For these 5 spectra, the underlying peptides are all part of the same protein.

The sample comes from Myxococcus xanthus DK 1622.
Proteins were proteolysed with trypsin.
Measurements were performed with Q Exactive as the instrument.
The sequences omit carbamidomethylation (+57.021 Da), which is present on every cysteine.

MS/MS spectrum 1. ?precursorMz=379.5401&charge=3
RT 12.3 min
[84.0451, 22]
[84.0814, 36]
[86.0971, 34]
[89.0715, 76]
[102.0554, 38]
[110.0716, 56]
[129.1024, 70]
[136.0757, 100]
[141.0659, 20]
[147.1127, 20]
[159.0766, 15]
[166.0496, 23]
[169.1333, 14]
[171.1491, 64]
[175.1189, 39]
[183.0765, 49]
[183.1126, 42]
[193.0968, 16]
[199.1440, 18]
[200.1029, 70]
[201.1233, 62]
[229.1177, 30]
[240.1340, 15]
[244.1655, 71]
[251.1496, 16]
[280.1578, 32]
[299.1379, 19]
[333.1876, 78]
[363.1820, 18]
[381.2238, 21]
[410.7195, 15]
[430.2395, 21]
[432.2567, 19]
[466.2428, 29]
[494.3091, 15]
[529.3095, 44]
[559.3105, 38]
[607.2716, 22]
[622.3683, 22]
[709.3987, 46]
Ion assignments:
84.0451,E-H2O immonium
84.0814,K-NH3 immonium
86.0971,L/I immonium
102.0554,E immonium
110.0716,H immonium
129.1024,y1-H2O
147.1127,y1
183.0765,b2-NH3
200.1029,b2
244.1655,y2
381.2238,y3
410.7195,y8-H2O++
494.3091,y4
622.3683,y6
709.3987,y7
Assignment: AQVESGALHPK (99%)
Apparently also in the isolation window: ADEKYPVGTR, charge 3, m/z 379.20; its peaks: y1 175.1189, y3 333.1876, y4 432.2567, y5 529.3095, b5 607.2716

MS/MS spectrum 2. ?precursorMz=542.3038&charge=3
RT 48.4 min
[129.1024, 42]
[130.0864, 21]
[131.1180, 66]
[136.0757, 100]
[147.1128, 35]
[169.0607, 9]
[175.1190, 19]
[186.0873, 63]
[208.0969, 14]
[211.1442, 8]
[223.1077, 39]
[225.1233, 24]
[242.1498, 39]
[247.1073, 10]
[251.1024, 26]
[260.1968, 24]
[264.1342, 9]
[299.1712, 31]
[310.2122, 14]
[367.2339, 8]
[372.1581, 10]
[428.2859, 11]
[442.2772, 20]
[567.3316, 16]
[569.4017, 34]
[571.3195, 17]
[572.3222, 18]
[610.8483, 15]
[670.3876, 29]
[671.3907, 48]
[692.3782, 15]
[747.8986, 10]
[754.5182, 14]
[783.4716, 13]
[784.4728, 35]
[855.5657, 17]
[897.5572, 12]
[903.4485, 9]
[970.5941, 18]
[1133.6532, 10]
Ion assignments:
129.1024,y1-H2O
130.0864,y1-NH3
136.0757,Y immonium
147.1128,y1
211.1442,int PL
223.1077,int YS-CO
225.1233,b2-NH3
242.1498,b2
251.1024,int YS
260.1968,y2
310.2122,int PLV
428.2859,y8++
567.3316,y10++
569.4017,y5
610.8483,y11++
692.3782,y12++
747.8986,y13-NH3++
754.5182,y7
855.5657,y8
970.5941,y9
1133.6532,y10
Assignment: LQYSYDTGKPLVIK (99%)

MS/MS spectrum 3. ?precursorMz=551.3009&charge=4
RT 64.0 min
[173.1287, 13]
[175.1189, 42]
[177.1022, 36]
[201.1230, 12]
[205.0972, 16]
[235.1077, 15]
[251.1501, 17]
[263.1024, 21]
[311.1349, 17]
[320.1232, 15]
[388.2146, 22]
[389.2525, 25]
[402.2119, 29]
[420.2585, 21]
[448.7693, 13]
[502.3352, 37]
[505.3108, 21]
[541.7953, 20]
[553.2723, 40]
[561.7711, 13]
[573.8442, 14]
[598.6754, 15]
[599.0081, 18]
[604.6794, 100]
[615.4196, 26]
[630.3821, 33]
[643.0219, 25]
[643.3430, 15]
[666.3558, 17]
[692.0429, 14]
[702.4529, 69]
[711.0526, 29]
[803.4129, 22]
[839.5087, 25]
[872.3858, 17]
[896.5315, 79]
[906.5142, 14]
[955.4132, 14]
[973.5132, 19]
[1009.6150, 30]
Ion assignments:
173.1287,int SL-CO
175.1189,y1
177.1022,int GF-CO
201.1230,int SL
205.0972,int GF
235.1077,int FD-CO
251.1501,int LH
263.1024,int FD
320.1232,int GFD
389.2525,y3
420.2585,y7++
448.7693,y8++
502.3352,y4
505.3108,y9++
553.2723,int PSRPD
573.8442,y10++
604.6794,y16+++
615.4196,y5
630.3821,y11++
666.3558,int PSRPDL
692.0429,y18+++
702.4529,y6
711.0526,y19+++
839.5087,y7
896.5315,y8
906.5142,y16++
1009.6150,y9
Assignment: AGFDPSRPDLHLGHSLLLTR (99%)

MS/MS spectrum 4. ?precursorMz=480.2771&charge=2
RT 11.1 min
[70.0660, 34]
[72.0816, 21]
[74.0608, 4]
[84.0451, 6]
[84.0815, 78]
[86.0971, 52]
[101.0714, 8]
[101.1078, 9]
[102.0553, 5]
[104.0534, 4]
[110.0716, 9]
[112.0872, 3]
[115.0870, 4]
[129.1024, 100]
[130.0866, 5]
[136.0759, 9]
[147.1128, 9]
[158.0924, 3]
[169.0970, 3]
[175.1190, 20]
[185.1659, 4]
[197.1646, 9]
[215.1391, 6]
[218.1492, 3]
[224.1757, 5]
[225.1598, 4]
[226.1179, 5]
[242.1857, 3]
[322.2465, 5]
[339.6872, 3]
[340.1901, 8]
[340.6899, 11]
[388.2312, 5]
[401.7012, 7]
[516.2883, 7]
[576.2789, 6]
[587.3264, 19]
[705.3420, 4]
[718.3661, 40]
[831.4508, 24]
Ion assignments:
72.0816,V immonium
84.0451,Q-NH3 immonium
84.0815,K-NH3 immonium
86.0971,L/I immonium
101.0714,Q immonium
101.1078,a1
104.0534,M immonium
112.0872,R-NH3 immonium
158.0924,y1-NH3
175.1190,y1
224.1757,b2-H2O
225.1598,b2-NH3
242.1857,b2
388.2312,y4
516.2883,y5
587.3264,y6
718.3661,y7
831.4508,y8
Assignment: KLMAQGGVR (99%)

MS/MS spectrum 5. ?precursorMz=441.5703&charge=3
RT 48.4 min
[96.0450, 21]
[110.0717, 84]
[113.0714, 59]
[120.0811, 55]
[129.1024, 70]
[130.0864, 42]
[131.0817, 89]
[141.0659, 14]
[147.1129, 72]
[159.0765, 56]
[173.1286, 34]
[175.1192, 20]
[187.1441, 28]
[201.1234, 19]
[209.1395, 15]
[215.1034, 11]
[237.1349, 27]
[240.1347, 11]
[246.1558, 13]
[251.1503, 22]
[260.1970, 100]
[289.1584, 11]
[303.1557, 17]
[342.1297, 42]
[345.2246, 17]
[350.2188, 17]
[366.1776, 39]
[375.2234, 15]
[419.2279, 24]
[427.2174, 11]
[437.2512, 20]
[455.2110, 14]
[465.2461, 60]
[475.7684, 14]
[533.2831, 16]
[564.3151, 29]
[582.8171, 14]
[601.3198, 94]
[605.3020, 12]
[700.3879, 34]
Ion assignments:
110.0717,H immonium
129.1024,y1-H2O
130.0864,y1-NH3
131.0817,a2
141.0659,b2-H2O
147.1129,y1
159.0765,b2
173.1286,int TV-CO
201.1234,int TV
209.1395,int HV-CO
215.1034,int VD
237.1349,int HV
240.1347,b3-H2O
251.1503,int LH
260.1970,y2
303.1557,b6-H2O++
342.1297,int PED
350.2188,int LHV
366.1776,int DLH
375.2234,y3
419.2279,y7++
455.2110,int PEDL
465.2461,int VDLH
475.7684,y8++
533.2831,y9++
582.8171,y10++
601.3198,y5
605.3020,b6-H2O
700.3879,y6
Assignment: GTVDLHVPEDLK (99%)

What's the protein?
Tyrosine--tRNA ligase (tyrS, Q1D838).

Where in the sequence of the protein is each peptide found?
GTVDLHVPEDLK (21-32), LQYSYDTGKPLVIK (35-48), AGFDPSRPDLHLGHSLLLTR (49-68), AQVESGALHPK (295-305), KLMAQGGVR (379-387).

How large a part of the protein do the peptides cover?
Coverage: 66 of 420 residues, 16%.